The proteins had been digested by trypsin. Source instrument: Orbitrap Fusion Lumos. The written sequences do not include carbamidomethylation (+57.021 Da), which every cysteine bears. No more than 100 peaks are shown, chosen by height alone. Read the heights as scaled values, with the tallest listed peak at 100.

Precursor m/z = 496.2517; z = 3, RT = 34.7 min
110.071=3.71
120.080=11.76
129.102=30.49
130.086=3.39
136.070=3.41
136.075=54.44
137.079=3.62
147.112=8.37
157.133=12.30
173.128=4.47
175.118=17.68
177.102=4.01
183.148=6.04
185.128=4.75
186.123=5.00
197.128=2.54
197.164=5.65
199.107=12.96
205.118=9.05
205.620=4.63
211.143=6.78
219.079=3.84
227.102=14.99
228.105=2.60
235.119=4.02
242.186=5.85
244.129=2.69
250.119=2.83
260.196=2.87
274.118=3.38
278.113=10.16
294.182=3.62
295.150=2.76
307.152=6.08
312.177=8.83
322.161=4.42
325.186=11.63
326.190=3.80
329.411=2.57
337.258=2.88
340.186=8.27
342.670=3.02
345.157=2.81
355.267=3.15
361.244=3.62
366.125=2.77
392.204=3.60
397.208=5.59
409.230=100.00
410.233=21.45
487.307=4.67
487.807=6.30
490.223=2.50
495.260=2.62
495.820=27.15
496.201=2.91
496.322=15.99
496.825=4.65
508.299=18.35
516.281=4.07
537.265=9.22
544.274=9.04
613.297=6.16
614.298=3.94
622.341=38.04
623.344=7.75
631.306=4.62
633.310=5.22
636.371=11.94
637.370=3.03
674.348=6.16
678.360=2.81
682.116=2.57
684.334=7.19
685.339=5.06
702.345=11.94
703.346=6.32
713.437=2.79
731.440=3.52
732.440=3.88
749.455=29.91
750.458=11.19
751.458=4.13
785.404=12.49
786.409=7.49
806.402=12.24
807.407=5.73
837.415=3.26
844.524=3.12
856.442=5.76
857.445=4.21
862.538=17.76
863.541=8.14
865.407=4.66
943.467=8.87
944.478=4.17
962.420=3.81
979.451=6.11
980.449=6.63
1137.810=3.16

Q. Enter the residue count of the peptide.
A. Number of residues: 13.

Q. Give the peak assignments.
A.
mz,ion
409.230,y3
136.075,Imm-Y
622.341,y5
410.233,y3+i
508.299,y4
175.118,y1
227.102,b2
199.107,a2
785.404,y6
702.345,b7
120.080,Imm-F
278.113,int YN
537.265,y9-NH3^2
205.118,y3^2
544.274,b5
943.467,y8
312.177,y2
340.186,b3
623.344,y5+i
786.409,y6+i
684.334,b7-H2O
980.449,b9+i
703.346,b7+i
674.348,a7
613.297,b6-H2O
979.451,b9
856.442,y7
397.208,b4
685.339,b7-H2O+i
865.407,b8
205.620,y3^2+i
631.306,b6
857.445,y7+i
944.478,y8+i
516.281,a5
235.119,int PH
614.298,b6-H2O+i
962.420,b9-NH3
110.071,Imm-H
137.079,Imm-Y+i
392.204,y3-NH3
837.415,a8
250.119,int YN-CO
295.150,y2-NH3
228.105,b2+i
197.128,int VP

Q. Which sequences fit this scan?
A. PELGFSAYNVPHR, confident

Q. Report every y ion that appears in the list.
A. y1, y2, y3, y4, y5, y6, y7 and y8.